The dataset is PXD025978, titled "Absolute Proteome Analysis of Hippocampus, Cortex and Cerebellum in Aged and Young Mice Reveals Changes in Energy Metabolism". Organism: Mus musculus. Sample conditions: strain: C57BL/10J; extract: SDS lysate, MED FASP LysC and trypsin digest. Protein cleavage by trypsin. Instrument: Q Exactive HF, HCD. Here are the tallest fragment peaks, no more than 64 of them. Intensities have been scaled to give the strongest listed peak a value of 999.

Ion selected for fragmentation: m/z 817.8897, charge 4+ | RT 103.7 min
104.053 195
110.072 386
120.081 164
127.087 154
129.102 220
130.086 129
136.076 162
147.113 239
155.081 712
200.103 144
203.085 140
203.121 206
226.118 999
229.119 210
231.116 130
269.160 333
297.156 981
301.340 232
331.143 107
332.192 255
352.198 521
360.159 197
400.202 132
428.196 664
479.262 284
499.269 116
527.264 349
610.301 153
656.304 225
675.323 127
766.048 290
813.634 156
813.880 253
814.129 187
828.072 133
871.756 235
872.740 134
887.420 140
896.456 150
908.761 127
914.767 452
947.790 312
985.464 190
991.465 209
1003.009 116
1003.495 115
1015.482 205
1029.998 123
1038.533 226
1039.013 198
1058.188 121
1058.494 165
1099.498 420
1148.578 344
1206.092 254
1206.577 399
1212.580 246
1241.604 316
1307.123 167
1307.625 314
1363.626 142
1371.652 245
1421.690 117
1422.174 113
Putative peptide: PGAAMVEMADGYAVDRAITHLNNNFMFGQK (secure, 99%)
Modified residues: none | Chemical formula: C142H218N40O43S3 | Calculated monoisotopic mass: 3267.5264 Da | Bonds covered: 19 of 29 | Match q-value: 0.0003 | Protein: Heterogeneous nuclear ribonucleoprotein L (Hnrnpl, Q8R081) | Residues: 416-445 | Organism: Mus musculus | Neutral mass: 3267.530 Da
Peaks accounted for: y1 at 147.113; y3 at 332.192; y4 at 479.262; y5 at 610.301; y8 at 985.464; y9 at 1099.498; y10 at 1212.580; y11++ at 675.323; y17++ at 1003.009; y18++ at 1038.533; y20++ at 1148.578; y20+++ at 766.048; y21++ at 1206.092; y22++ at 1241.604; y22+++ at 828.072; y23++ at 1307.123; y23+++ at 871.756; y24++ at 1371.652; y24+++ at 914.767; y25+++ at 947.790; y26+++ at 991.465; b2 at 155.081; b3 at 226.118; b4 at 297.156; b5 at 428.196; b6 at 527.264; b7 at 656.304; y1-H2O at 129.102; y1-NH3 at 130.086; y18-NH3++ at 1029.998; a2 at 127.087; a4 at 269.160; a5 at 400.202; a6 at 499.269; precursor-NH3++++ at 813.634; int(GAA) at 200.103; int(AM) at 203.085; int(MV-CO) at 203.121; int(VE) at 229.119; int(MV) at 231.116; int(GAAM) at 331.143; int(ITH) at 352.198; int(MVE) at 360.159; Imm-M at 104.053; Imm-H at 110.072; Imm-F at 120.081; Imm-Y at 136.076; precursor-NH3++++ M+1 at 813.880; precursor-NH3++++ M+2 at 814.129; y23++ M+1 at 1307.625